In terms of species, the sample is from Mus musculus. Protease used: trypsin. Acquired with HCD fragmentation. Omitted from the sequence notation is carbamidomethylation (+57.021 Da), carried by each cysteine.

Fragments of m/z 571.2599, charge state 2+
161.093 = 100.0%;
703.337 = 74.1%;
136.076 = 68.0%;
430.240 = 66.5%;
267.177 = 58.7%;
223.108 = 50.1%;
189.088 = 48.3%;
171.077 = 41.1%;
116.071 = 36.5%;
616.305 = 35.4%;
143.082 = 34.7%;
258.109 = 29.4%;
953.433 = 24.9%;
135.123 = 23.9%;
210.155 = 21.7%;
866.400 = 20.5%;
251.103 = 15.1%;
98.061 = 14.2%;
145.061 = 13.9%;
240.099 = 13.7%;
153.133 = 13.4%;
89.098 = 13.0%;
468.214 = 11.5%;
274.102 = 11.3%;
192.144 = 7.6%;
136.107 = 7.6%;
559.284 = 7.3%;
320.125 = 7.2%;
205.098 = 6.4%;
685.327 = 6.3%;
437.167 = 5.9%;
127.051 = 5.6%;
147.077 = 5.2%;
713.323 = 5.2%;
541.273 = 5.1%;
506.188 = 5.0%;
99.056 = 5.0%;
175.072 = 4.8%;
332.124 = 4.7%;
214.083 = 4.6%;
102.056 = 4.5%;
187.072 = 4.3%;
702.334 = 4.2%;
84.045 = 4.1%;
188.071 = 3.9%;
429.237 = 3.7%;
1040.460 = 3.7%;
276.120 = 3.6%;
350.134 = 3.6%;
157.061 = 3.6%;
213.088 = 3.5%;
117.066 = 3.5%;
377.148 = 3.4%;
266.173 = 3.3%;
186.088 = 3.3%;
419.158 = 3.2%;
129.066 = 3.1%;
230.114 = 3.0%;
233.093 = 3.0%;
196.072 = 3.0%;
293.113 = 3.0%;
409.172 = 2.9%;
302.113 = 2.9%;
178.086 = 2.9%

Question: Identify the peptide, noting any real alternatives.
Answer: TSSYSGEYGGK(+6.02) (0.99)

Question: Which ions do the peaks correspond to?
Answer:
84.045,imm. E-H2O
102.056,imm. E
117.066,internal-SG-CO
127.051,internal-SG-H2O
135.123,y1-H2O
136.076,imm. Y
136.107,y1-NH3
145.061,internal-SG
147.077,internal-SS-CO
153.133,y1
157.061,internal-SS-H2O
161.093,a2
171.077,b2-H2O
175.072,internal-SS
187.072,internal-GE
189.088,b2
192.144,y2-H2O
210.155,y2
223.108,internal-SY-CO
233.093,internal-SY-H2O
251.103,internal-SY
258.109,b3-H2O
267.177,y3
274.102,internal-SGE
276.120,b3
293.113,internal-EY
332.124,internal-GEY-H2O
350.134,internal-GEY
430.240,y4
437.167,internal-YSGE
468.214,y9-H2O 2+
541.273,y5-H2O
559.284,y5
616.305,y6
685.327,y7-H2O
703.337,y7
866.400,y8
953.433,y9
1040.460,y10